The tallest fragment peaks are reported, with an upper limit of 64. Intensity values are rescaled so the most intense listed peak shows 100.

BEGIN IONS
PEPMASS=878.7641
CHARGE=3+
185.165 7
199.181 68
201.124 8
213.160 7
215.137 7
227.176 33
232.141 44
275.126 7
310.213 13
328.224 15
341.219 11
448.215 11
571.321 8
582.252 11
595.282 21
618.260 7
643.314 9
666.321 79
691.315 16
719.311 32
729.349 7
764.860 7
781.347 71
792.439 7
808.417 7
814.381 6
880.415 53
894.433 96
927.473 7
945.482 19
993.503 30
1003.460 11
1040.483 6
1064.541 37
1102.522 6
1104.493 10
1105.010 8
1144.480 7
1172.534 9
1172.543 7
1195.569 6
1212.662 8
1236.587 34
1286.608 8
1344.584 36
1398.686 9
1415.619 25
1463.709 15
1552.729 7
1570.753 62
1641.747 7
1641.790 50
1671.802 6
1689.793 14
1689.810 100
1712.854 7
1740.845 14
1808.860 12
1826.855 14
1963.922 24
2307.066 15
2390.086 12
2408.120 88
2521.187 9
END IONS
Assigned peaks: 232.14 (y2) | 448.22 (y4) | 595.28 (y5) | 666.32 (y6) | 781.35 (y7) | 894.43 (y8) | 993.50 (y9) | 1064.54 (y10) | 1236.59 (y12) | 1463.71 (y15) | 1689.81 (y17) | 1826.86 (y18) | 1963.92 (y19) | 1104.49 (y21++) | 2307.07 (y22) | 2408.12 (y23) | 2521.19 (y24) | 227.18 (b2) | 328.22 (b3) | 808.42 (b7) | 945.48 (b8) | 643.31 (b12++) | 1398.69 (b13) | 1570.75 (b15) | 1641.79 (b16) | 1740.85 (b17) | 927.47 (b18++) | 1671.80 (y17-H2O) | 1808.86 (y18-H2O) | 2390.09 (y23-H2O) | 1195.57 (y23-H2O++) | 310.21 (b3-H2O) | 1552.73 (b15-H2O) | 199.18 (a2) | 1712.85 (a17) | 185.17 (internal-VL-CO) | 201.12 (internal-TV) | 213.16 (internal-VL) | 215.14 (internal-IT) | 275.13 (internal-HH)
Shortlist:
1) IITVEDHHPEGGLGDAVLDAFTDGR, 0.99
Modified residues: none | Chemical formula: C114H176N32O40 | Precursor error: -0.6 ppm | Explained intensity: 77% | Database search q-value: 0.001 | Organism: Streptomyces rimosus | Observed mass: 2633.270 Da | Order taken from the database: E5-D6, P9-E10, G14-D15, T22-D23, G24-R25

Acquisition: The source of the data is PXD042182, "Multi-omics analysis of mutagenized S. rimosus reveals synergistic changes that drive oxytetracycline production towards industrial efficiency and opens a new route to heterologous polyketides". Material from Streptomyces rimosus subsp. rimosus was analysed. Recorded for this sample: material: cells. Protease: trypsin. What were the spectra measured on? Q Exactive HF. Peaks come from MaxQuant's processed lists, in which most multiply charged fragments are given as 1+.